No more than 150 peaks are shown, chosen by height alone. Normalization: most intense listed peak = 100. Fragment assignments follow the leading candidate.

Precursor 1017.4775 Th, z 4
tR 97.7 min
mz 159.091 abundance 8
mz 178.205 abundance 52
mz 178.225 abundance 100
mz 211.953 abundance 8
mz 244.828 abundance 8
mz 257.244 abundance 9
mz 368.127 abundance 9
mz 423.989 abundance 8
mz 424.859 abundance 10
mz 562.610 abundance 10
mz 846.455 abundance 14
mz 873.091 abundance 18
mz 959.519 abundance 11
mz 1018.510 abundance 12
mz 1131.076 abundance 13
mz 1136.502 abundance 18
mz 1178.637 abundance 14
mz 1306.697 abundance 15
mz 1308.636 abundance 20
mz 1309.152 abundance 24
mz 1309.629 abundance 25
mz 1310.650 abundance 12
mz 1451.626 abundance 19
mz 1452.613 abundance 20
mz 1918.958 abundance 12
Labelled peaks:
1308.636 y22++
1451.626 b12+
1136.502 b10+
1306.697 y11+
846.455 y7+
1131.076 y19++
1918.958 y16+
959.519 y8+
159.091 Imm-W
Putative IDs:
1. WKGFTDADNTWEPEENLDC[Carbamidomethyl]PELIEAFLNSQK[GG]AGK	toss-up, 60%
Precursor neutral mass: 4065.881 Da

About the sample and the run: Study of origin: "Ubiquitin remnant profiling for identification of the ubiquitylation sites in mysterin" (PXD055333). The sample comes from Homo sapiens. Conditions of this sample: strain: HEK293T; material: cells; genotype: mysterin ATPase mutant (K2426A/K2775A) overexpression; extract: K-ε-GG ubiquitin remnant peptide enrichment. Enzyme: trypsin. Note that the data were acquired on Orbitrap Fusion Lumos with HCD fragmentation.